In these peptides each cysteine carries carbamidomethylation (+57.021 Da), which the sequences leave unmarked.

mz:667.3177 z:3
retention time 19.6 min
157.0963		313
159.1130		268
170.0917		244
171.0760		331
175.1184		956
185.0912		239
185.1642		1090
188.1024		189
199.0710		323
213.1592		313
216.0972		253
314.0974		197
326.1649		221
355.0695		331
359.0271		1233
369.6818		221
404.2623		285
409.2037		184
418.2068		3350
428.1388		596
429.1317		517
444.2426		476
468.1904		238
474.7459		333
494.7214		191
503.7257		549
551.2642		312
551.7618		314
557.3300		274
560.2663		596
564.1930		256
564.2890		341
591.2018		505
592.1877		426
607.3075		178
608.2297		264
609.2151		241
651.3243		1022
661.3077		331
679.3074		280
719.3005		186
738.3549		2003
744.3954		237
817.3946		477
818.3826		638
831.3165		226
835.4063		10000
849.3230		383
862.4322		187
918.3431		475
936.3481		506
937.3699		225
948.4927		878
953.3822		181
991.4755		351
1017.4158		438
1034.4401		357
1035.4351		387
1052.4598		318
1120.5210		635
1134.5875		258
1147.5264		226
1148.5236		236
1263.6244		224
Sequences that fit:
- QSDDYKESVLPSSCTKR (0.99)
Mods: only the fixed ones | Formula: C82H134N24O32S | Calculated monoisotopic mass: 1998.9317 Da | Intensity explained: 78% | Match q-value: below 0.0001 | Measured neutral mass: 1998.931 Da | Residues whose order the peaks leave open: Q1-S2, D3-Y5, T15-K16
Marked peaks: internal PS-CO at 157.0963, y1 at 175.1184, internal PS at 185.0912, internal VL-CO at 185.1642, a2 at 188.1024, b2-NH3 at 199.0710, internal VL at 213.1592, b2 at 216.0972, b3-NH3 at 314.0974, y5++ at 326.1649, y6++ at 369.6818, y3 at 404.2623, y7-H2O++ at 409.2037, y7++ at 418.2068, b4-H2O at 428.1388, b4-NH3 at 429.1317, internal KESV at 444.2426, b8-H2O++ at 468.1904, y8++ at 474.7459, y4 at 564.2890, b5-H2O at 591.2018, b5-NH3 at 592.1877, b5 at 609.2151, y5 at 651.3243, p-H2O+++ at 661.3077, b6-H2O at 719.3005, y6 at 738.3549, y7-H2O at 817.3946, y7-NH3 at 818.3826, y7 at 835.4063, b7-NH3 at 849.3230, b8-NH3 at 936.3481, y8 at 948.4927, b8 at 953.3822, b9-H2O at 1034.4401, b9-NH3 at 1035.4351, b9 at 1052.4598, y10 at 1134.5875, b10-H2O at 1147.5264, b10-NH3 at 1148.5236, y11 at 1263.6244

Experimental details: The sample originates from Phaeodactylum tricornutum. Sample details: material: cells. Proteolysis was carried out with trypsin. MS used: Q Exactive Plus.